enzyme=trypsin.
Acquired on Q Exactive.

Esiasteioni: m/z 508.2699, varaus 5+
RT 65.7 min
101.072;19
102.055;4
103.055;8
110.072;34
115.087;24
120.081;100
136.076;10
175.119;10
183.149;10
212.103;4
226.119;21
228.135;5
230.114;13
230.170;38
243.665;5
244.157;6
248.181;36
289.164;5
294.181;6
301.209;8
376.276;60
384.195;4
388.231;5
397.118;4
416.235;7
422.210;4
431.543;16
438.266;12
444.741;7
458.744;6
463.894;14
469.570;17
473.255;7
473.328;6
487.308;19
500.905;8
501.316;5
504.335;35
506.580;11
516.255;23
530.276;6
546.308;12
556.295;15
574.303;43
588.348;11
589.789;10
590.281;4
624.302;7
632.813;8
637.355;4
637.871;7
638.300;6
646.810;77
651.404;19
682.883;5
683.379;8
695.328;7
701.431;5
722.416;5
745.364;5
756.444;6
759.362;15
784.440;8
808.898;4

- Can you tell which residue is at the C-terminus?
  Lysine, written K.

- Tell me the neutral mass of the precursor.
  That works out to 2536.313 Da: (m/z − 1.00728) × 5.

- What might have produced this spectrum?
  [TMT6plex]-AHHFGHDFNPQVQAAFQK[TMT6plex]
Est. probability: 0.99
Not ruled out: none

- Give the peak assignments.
  imm(Q) 101.072; imm(H) 110.072; imm(F) 120.081; int(NP) 212.103; int(PQ) 226.119; int(QV) 228.135; whole tag 230.170; y2-NH3++ 244.157; b1+ 301.209; y1+ 376.276; b9+++ 431.543; b2+ 438.266; b6++ 458.744; b10+++ 463.894; y2-NH3+ 487.308; y2+ 504.335; b11+++ 506.580; b7++ 516.255; b8++ 589.789; b9-NH3++ 638.300; b9++ 646.810; y3+ 651.404; b11++ 759.362; b12++ 808.898

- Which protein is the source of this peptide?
  Hemoglobin subunit beta-A/B (HBB, P07412), residues 115 to 132 (shared; other genes: 1).

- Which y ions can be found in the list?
  y1, y2 and y3.

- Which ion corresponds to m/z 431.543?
  The peak at m/z 431.543 comes from b9+++, that is, the first 9 residues (AHHFGHDFN), charge 3+.

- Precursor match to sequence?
  The m/z calculates to 508.2699, so the error is +0.1 ppm.